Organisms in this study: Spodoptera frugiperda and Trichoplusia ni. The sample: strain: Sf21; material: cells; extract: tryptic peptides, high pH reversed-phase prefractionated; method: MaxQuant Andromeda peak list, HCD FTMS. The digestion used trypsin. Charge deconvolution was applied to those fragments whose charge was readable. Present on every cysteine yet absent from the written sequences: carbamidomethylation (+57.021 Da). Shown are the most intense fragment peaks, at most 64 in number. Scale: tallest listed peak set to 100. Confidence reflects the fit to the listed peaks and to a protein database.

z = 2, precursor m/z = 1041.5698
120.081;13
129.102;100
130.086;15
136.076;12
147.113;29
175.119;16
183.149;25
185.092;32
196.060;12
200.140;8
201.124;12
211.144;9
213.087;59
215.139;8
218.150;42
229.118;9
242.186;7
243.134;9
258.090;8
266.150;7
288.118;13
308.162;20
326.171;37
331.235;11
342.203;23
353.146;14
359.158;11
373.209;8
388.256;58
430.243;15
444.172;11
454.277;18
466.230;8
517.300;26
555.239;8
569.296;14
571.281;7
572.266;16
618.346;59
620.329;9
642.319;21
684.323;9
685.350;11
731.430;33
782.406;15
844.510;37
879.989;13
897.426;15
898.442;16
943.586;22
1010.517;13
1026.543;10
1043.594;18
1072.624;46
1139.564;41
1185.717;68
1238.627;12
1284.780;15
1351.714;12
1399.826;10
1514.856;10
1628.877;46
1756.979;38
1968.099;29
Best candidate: DPIKDDNVIEVLLTEGLAK (0.99)
Modified residues: none; Molecular formula: C92H156N22O32; Calculated monoisotopic mass: 2081.1256 Da; Mass error: -0.3 ppm; Explained intensity: 76%; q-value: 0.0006
What each peak is: 129.102 (y1-18), 130.086 (y1-17), 147.113 (y1), 183.149 (internal PI-28), 185.092 (a2), 200.140 (y2-18), 201.124 (y2-17), 211.144 (internal PI), 213.087 (b2), 215.139 (internal LT), 218.150 (y2), 229.118 (internal EV), 242.186 (internal IK), 243.134 (internal IE), 288.118 (internal TEG), 308.162 (b3-18), 326.171 (b3), 331.235 (y3), 342.203 (internal VIE), 359.158 (internal KDD), 388.256 (y4), 444.172 (internal DDNV), 517.300 (y5), 569.296 (b5), 618.346 (y6), 684.323 (b6), 731.430 (y7), 844.510 (y8), 897.426 (b8), 943.586 (y9), 1010.517 (b9), 1072.624 (y10), 1139.564 (b10), 1185.717 (y11), 1238.627 (b11), 1284.780 (y12), 1351.714 (b12), 1628.877 (y15), 1756.979 (y16)